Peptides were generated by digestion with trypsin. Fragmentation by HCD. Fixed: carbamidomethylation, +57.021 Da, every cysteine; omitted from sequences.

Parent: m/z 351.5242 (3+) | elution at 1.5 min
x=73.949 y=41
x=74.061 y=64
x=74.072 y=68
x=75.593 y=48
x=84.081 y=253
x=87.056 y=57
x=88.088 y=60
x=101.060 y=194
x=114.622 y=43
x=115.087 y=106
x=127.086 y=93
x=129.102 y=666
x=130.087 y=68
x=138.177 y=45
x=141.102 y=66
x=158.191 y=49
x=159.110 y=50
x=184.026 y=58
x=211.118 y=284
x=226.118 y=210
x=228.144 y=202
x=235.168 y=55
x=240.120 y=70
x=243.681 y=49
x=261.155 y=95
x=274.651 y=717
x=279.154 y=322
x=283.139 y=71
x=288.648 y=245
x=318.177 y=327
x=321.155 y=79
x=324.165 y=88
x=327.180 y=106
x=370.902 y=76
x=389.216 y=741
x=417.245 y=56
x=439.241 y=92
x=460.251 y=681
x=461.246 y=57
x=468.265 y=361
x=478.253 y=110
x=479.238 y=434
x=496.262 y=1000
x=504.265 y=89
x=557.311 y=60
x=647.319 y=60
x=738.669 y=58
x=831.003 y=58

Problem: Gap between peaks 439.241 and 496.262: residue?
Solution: Here the gap is 57.021, a match for glycine (G) with its residue mass of 57.021.

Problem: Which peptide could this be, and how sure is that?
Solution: {"ARPNGPAAGNK": "confident"}

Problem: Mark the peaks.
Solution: y1 2+ 74.061; K-NH3 immonium 84.081; N immonium 87.056; y1-H2O 129.102; y1-NH3 130.087; b2-NH3 211.118; internal GPA 226.118; b2 228.144; b5-NH3 2+ 240.120; y2 261.155; y6 2+ 279.154; b6-NH3 2+ 288.648; y3 318.177; b7-NH3 2+ 324.165; y4 389.216; b4 439.241; y5 460.251; a5 468.265; b5-H2O 478.253; b5-NH3 479.238; b5 496.262; y6 557.311; b7-NH3 647.319

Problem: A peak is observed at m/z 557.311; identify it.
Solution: m/z 557.311 is due to y6, that is, the last 6 residues (PAAGNK), charge 1+.

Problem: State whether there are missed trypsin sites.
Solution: Count: 0.